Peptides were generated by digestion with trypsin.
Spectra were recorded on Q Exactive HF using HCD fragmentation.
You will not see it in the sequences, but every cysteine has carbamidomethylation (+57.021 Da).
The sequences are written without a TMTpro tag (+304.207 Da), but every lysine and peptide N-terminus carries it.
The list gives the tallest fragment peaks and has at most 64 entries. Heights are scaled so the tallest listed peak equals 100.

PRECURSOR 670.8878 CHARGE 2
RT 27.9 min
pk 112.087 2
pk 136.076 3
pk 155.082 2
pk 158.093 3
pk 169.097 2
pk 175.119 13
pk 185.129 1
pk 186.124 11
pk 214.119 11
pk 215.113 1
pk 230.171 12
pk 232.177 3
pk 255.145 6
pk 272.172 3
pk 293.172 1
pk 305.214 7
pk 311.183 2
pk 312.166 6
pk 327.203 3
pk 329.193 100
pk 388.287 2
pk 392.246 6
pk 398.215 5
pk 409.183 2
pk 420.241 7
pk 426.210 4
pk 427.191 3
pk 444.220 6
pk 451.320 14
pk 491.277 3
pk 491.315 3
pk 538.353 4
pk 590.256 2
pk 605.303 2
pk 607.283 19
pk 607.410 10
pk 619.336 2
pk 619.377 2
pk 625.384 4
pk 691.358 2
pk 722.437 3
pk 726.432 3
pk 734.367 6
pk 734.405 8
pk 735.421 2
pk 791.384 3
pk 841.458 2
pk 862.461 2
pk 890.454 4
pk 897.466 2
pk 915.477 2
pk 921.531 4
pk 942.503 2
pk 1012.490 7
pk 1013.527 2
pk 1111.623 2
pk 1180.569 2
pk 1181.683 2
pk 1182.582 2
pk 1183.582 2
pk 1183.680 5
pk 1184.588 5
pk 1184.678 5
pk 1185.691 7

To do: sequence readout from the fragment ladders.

The precursor, m/z 670.8878 with charge state 2+, has neutral mass 1339.761 Da.

y series, C-terminal end first, starting from the mass of water plus a proton (19.018):
y1 451.320: +432.302 = K(+304.21)
y ion 607.410: +156.090 = possibly R, or G + V
y ion 722.437: +115.027 = tentatively D
y ion 921.531: +199.094 = possibly A + Q
Last y -> MH+ (whole peptide): 419.24 = D with the terminal +304.21

b ladder from the N-terminus, baseline proton = 1.007:
b1 420.241: +419.234 = D with the terminal +304.21
b2 491.277: +71.036 = A
b3 619.336: +128.059 = Q
b4 734.367: +115.031 = tentatively D
b5 791.384: +57.017 = G
b6 890.454: +99.070 = V
Delta mass, final b ion to full peptide (MH+ minus water): 432.30 = K(+304.21)

These singly charged ions give only part of the sequence: DAQ(115.031 Da)GVK.

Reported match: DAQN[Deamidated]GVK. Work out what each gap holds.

Gap 115.031 -> N[Deamidated] (115.027)
Its calculated mass is 1339.759 Da, and the precursor gives 1339.761.

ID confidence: 99%
Assignments: 305.21: tag ion, 392.25: a(1), 420.24: b(1), 451.32: y(1), 491.28: b(2), 607.41: y(3), 619.34: b(3), 722.44: y(4), 734.37: b(4), 791.38: b(5), 862.46: a(6), 890.45: b(6), 921.53: y(6)